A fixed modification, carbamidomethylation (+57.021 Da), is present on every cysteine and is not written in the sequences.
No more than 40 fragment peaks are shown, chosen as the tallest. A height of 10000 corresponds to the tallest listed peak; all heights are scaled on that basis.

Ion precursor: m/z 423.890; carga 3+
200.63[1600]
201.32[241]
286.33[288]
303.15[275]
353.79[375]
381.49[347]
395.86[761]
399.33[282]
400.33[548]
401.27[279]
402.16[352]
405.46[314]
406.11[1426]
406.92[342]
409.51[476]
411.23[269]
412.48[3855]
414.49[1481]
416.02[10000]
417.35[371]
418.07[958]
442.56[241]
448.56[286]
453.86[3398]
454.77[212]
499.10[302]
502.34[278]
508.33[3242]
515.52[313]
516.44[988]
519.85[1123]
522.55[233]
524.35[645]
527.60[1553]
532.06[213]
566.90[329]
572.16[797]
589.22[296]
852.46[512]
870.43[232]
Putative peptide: HTLSSQTDPKR
Match confidence: 0.99
Lower-ranked matches: none found
Modifications: none | Monoisotopic mass: 1268.6473 Da | Share of listed intensity explained: 33% | Bonds covered: 5 of 10 | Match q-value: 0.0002 | Measured neutral mass: 1268.648 Da
Peak identities: 416.02: y7++, 516.44: y9++, 418.07: p-H2O+++, 400.33: y3, 566.90: y10++, 303.15: y2, 870.43: b8

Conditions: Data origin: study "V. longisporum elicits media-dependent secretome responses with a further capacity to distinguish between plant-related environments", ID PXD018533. Sample species: Verticillium longisporum. Recorded for this sample: strain: Vl43; material: culture supernatant (exoproteome); medium: simulated xylem medium; time: 4 days in test medium after 4 days pre-culture. The peptides come from proteins digested with trypsin. MS instrument: LTQ Orbitrap Velos | fragmentation: CID. Fragments were measured at unit resolution, so match them within 0.5 m/z.